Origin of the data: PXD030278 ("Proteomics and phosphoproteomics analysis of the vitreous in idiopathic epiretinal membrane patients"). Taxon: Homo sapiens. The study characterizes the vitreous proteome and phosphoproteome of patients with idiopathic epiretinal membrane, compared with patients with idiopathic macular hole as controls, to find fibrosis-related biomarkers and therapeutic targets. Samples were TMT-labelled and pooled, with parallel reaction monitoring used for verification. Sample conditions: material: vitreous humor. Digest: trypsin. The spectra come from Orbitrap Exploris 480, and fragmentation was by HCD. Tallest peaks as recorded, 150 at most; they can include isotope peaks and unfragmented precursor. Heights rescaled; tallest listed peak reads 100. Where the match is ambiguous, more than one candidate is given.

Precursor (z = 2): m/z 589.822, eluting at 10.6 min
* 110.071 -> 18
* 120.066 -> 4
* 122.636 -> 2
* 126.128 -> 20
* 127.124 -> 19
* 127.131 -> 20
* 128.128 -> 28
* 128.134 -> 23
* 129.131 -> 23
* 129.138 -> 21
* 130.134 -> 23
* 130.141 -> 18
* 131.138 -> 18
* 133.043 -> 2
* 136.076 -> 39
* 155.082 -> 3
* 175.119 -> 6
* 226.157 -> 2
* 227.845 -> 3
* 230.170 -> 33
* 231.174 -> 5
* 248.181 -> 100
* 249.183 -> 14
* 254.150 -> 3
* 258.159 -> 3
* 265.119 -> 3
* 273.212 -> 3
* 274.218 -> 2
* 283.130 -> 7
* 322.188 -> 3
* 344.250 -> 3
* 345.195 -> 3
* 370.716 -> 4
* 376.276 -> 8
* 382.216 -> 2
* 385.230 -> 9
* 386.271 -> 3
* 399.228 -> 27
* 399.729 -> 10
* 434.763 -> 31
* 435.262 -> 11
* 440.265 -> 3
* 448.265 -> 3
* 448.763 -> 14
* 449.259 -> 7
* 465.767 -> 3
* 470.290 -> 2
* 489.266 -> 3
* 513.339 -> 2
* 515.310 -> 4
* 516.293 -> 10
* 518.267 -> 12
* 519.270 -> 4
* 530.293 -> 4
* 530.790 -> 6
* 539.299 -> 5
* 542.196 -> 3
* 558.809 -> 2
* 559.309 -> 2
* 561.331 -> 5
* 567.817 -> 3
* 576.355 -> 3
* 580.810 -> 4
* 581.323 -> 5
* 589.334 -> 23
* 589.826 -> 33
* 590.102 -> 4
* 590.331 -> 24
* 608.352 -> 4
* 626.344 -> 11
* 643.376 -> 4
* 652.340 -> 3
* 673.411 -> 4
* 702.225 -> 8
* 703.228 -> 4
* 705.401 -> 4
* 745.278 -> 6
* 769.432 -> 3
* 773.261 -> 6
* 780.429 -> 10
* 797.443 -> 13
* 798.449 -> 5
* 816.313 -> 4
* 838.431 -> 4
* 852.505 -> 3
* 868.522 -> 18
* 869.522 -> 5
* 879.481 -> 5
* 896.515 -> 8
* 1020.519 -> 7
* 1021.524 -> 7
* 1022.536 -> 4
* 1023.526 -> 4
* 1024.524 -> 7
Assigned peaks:
136.076	immonium Y
589.826	prec++
230.170	cleaved tag
128.128	reporter
399.228	b5++
590.331	prec++ M+1
128.134	reporter
130.134	reporter
129.131	reporter
129.138	reporter
127.131	reporter
126.128	reporter
127.124	reporter
131.138	reporter
130.141	reporter
868.522	a6
448.763	b6++
797.443	b5
518.267	y5-H2O
626.344	b3-NH3
780.429	b5-NH3
399.729	b5++ M+1
896.515	b6
283.130	y2
530.790	b7++ M+1
869.522	a6 M+1
798.449	b5 M+1
879.481	b6-NH3
231.174	cleaved tag M+1
530.293	b7++
515.310	b2
580.810	prec-H2O++
370.716	b4++
120.066	y1
519.270	y5-H2O M+1
643.376	b3
254.150	PGV internal
265.119	y2-H2O
386.271	b1
Candidates, best first:
#1 [TMT6plex]-REQPGVYT 99%
Chemical formula: C49[13C]4H84N13[15N]O16
Share of listed intensity explained: 57%
Backbone bonds with an ion: 7 of 7
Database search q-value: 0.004
Protein: Plasma kallikrein (KLKB1, P03952)
Residues: 605-612
Taxon: Homo sapiens
Observed mass: 1177.629 Da
Peptide ends: one end was not made by the enzyme